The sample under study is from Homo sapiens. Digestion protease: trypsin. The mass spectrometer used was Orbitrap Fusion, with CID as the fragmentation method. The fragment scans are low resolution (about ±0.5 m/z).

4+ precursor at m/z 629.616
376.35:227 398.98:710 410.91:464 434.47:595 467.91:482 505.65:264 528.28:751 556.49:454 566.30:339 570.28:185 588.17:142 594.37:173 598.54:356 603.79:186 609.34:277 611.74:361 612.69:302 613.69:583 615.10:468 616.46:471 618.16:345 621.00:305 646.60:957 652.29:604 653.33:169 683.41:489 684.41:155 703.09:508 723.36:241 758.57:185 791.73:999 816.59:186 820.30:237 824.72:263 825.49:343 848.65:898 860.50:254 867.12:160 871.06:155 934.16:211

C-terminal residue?
K (lysine).

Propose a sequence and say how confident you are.
(+229.16)-SGPVILADEIK(+229.16)NPAM(+15.99)EK(+229.16) (99%)

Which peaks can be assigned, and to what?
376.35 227 y1
398.98 710 n/a
410.91 464 y5^2
434.47 595 n/a
467.91 482 y6^2
505.65 264 n/a
528.28 751 n/a
556.49 454 b9^2
566.30 339 n/a
570.28 185 b4
588.17 142 n/a
594.37 173 n/a
598.54 356 n/a
603.79 186 b10-H2O^2
609.34 277 n/a
611.74 361 n/a
612.69 302 n/a
613.69 583 n/a
615.10 468 n/a
616.46 471 n/a
618.16 345 n/a
621.00 305 n/a
646.60 957 y7^2
652.29 604 y3
653.33 169 y3+i
683.41 489 b5
684.41 155 b5+i
703.09 508 y8^2
723.36 241 y4
758.57 185 y9-H2O^2
791.73 999 b11^2
816.59 186 n/a
820.30 237 y5
824.72 263 n/a
825.49 343 n/a
848.65 898 b12^2
860.50 254 y11^2
867.12 160 n/a
871.06 155 n/a
934.16 211 n/a

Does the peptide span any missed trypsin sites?
The chain stayed uncut after K11, which makes 1.